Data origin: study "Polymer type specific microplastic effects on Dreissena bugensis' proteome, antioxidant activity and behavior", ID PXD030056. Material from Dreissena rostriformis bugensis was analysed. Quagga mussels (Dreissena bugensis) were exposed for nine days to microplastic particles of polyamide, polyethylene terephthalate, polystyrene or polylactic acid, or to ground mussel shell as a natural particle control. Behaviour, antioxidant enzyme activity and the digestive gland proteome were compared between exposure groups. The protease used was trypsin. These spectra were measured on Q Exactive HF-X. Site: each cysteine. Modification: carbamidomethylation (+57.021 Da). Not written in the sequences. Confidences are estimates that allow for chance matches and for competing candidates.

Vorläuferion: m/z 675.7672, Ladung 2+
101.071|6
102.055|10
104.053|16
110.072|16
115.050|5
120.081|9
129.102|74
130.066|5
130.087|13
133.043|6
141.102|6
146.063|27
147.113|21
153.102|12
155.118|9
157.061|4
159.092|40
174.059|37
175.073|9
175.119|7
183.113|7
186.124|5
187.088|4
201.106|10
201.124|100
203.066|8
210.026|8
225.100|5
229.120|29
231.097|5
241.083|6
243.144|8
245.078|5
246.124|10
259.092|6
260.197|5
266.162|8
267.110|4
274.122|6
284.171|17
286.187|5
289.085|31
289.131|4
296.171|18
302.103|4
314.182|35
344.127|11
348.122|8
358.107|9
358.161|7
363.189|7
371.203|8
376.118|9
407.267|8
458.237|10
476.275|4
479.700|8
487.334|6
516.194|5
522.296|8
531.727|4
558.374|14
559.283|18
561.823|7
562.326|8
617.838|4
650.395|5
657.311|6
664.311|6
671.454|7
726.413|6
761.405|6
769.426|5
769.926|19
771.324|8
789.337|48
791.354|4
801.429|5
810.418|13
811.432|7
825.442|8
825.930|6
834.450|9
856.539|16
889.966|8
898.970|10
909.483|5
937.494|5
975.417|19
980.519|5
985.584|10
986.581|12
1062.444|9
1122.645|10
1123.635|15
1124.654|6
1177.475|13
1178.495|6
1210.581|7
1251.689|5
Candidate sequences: {"[+42.0106]-MDSWDDTSSHK": "99%"}
Modified residues: acetylation on the N-terminus
Chemical formula: C55H79N15O23S
Mass error: +0.3 ppm
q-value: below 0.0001
Neutral mass: 1349.520 Da
Peak labels:
y1	147.113
y2	284.171
y3	371.203
y4	458.237
y5	559.283
y7	789.337
y8	975.417
y9	1062.444
y9(2+)	531.727
y10	1177.475
b1	174.059
b2	289.085
b3	376.118
y1-18	129.102
y1-17	130.087
y2-18	266.162
y7-18	771.324
y8-17(2+)	479.700
b3-18	358.107
a1	146.063
a3	348.122
immonium M	104.053
immonium H	110.072
immonium W	159.092
Probable co-eluting peptide: DLEESSLQHEGQIAALRK, charge 3, m/z 675.35; its peaks: b2 229.120, b3 358.161, y4 487.334, y5 558.374, y6 671.454, y8 856.539, y9 985.584, y10 1122.645